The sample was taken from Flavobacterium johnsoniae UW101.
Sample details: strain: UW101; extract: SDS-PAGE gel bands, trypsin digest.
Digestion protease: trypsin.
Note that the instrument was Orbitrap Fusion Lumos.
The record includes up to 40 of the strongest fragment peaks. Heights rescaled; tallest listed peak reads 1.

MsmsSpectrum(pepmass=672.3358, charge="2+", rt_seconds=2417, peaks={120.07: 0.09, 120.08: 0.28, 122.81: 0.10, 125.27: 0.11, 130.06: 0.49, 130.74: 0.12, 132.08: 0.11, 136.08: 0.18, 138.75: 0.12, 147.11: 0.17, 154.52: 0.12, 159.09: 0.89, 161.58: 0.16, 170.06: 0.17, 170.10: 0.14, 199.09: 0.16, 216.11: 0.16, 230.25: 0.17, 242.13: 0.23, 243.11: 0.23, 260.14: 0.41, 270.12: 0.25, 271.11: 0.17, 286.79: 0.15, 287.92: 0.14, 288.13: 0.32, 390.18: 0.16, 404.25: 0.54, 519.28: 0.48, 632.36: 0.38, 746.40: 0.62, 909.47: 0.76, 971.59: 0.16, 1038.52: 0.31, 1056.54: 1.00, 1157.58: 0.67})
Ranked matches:
- WTFYNLDGSIK (99%)
Monoisotopic mass: 1342.6558 Da
Mass error: +1.0 ppm
Cleavages seen: 8 of 10
Protein match: Two component regulator three Y domain protein (Fjoh_0602, A5FMD2)
Fragment annotation:
120.08,imm F
136.08,imm Y
147.11,y1
159.09,imm W
260.14,y5^2
270.12,b2-H2O
288.13,b2
404.25,y4
519.28,y5
632.36,y6
746.40,y7
909.47,y8
1038.52,y9-H2O
1056.54,y9
1157.58,y10